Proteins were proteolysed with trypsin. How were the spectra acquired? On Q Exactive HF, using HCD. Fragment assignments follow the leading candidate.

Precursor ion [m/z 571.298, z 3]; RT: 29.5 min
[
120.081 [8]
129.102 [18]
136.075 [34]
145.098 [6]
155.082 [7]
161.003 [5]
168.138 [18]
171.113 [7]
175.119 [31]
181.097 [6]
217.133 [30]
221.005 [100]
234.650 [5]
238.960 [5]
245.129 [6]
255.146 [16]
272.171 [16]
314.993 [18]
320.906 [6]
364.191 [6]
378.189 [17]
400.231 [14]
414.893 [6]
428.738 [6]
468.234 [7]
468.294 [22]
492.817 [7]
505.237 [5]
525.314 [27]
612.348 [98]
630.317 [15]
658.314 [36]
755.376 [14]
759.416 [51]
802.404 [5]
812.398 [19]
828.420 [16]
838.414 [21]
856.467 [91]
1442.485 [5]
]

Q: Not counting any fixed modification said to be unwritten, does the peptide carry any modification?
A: None to report.

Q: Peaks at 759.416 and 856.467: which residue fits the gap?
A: gap=97.051; residue=proline (P); residue mass=97.053

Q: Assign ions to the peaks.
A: {"y1": 175.119, "y2": 272.171, "y4": 468.294, "y4++": 234.650, "y5": 525.314, "y6": 612.348, "y7": 759.416, "y8": 856.467, "y8++": 428.738, "b3": 400.231, "b5": 658.314, "b6": 755.376, "b6++": 378.189, "y2-NH3": 255.146, "b7-H2O": 838.414, "b8-H2O++": 468.234, "a5": 630.317, "GP internal": 155.082, "PF-CO internal": 217.133, "PF internal": 245.129, "immonium F": 120.081}

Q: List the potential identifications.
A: RKDEEPTPFSGPVPR
Reliability: secure, 99%
Close rivals: none close

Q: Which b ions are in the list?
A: b3, b5 and b6.

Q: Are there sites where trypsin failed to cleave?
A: Yes, 2; the enzyme did not cut after R1 and K2.

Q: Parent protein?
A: Uncharacterized membrane protein At3g27390 (At3g27390, Q8GUM4), residues 314 to 328.